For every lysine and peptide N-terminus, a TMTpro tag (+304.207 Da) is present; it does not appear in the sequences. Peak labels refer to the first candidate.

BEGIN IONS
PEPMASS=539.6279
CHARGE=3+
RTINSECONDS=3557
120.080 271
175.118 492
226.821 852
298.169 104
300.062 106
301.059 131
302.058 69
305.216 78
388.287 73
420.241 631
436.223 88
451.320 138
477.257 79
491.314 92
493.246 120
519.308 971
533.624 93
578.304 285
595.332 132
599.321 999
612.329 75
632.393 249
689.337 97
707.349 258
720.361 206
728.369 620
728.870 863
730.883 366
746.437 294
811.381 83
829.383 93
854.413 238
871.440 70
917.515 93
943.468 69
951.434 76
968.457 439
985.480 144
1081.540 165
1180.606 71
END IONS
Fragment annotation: y1 175.118, y4 595.332, y4 2+ 298.169, y6 871.440, y6 2+ 436.223, y7 985.480, y7 2+ 493.246, y9 2+ 599.321, b1 420.241, b2 519.308, b3 632.393, b4 746.437, y3-NH3 477.257, y4-NH3 578.304, y5-NH3 707.349, y6-NH3 854.413, y7-NH3 968.457, y8-NH3 1081.540, y9-NH3 1180.606, a2 491.314, parent-H2O 3+ 533.624, F immonium 120.080, intact tag 305.216
Peptide: DVINFETYRR
Conf.: 0.99
Elemental formula: C66[13C]7H114N18[15N]2O21; Theoretical neutral mass: 1615.8643 Da; Matched intensity: 61%; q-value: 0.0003; Protein: Uncharacterized protein (Bd3499, Q6MHP1); Location: 67-76; Species: Bdellovibrio bacteriovorus; Observed mass: 1615.862 Da; Order not shown by the fragments: F5-E6, T7-R9

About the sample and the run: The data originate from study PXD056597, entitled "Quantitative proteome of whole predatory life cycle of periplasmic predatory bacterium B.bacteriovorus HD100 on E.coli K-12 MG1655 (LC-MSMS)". Derived from Bdellovibrio bacteriovorus HD100. The sample: strain: HD100 and K-12 MG1655; material: cell pellet; genotype: wild type; medium: Ca/HEPES buffer. Digested with trypsin. Acquisition was done on Orbitrap Fusion Lumos.